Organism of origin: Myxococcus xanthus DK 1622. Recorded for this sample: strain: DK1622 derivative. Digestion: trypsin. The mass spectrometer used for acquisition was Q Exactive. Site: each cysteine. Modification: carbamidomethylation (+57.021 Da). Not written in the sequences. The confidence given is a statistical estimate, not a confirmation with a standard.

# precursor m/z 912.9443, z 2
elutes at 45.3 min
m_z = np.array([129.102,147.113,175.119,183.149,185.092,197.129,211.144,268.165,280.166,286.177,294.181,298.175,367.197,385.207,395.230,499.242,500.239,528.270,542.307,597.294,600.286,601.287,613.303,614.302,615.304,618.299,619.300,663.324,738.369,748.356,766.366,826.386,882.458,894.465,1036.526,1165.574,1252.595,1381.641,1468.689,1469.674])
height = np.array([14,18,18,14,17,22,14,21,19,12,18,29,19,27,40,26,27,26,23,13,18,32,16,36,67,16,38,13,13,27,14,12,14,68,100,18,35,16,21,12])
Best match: ITAASESEPLYCTVQR
Estimated probability: 0.99
Modified residues: only the fixed ones
Mass error: +0.9 ppm
Share of listed intensity explained: 30%
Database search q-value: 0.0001
From protein: histidine kinase (MXAN_0095, Q1DG45)
Position in protein: 102-117
Organism: Myxococcus xanthus
Observed mass: 1823.874 Da
Stretches of unproven order: I1-A3, P9-L10, C12-Q15
Matched peaks:
  175.12 y1
  197.13 b2-H2O
  268.17 b3-H2O
  286.18 b3
  618.30 y10-NH3++
  663.32 y5
  826.39 y6
  1036.53 y8
  1165.57 y9
  1252.60 y10
  1381.64 y11
  1468.69 y12